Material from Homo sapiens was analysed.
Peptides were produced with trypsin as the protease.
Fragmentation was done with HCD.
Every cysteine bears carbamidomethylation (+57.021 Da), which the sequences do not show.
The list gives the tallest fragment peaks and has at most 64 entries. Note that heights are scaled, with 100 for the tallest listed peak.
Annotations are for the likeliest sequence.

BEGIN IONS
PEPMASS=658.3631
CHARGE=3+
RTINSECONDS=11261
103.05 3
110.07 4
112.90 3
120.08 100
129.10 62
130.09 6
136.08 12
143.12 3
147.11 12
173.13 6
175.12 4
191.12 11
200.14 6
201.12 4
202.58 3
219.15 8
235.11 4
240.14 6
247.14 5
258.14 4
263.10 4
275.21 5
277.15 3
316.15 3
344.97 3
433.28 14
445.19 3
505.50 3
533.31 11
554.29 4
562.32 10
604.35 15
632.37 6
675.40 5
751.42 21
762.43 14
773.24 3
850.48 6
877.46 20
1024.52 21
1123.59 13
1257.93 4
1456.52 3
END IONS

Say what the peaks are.
120.08 immonium F, 129.10 y1-H2O, 130.09 y1-NH3, 147.11 y1, 173.13 internal SI-CO, 191.12 a2, 200.14 internal AK, 201.12 internal SI, 219.15 internal FV-CO, 235.11 internal FD-CO, 240.14 internal GSI-H2O, 247.14 internal FV, 258.14 internal GSI, 263.10 internal FD, 275.21 y2, 316.15 internal DSI, 433.28 y4, 445.19 internal DSIE, 562.32 y5, 604.35 b6, 675.40 y6, 751.42 b7, 762.43 y7, 850.48 b8, 877.46 y8, 1024.52 y9, 1123.59 y10

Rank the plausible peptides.
AFKGSIFVVFDSIESAKK
Confidence in the match: 99%

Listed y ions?
y1, y2, y4, y5, y6, y7, y8, y9 and y10.

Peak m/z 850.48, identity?
For m/z 850.48, the assignment is b8: the first 8 residues (AFKGSIFV), charge 1+.

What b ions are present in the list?
b6, b7 and b8.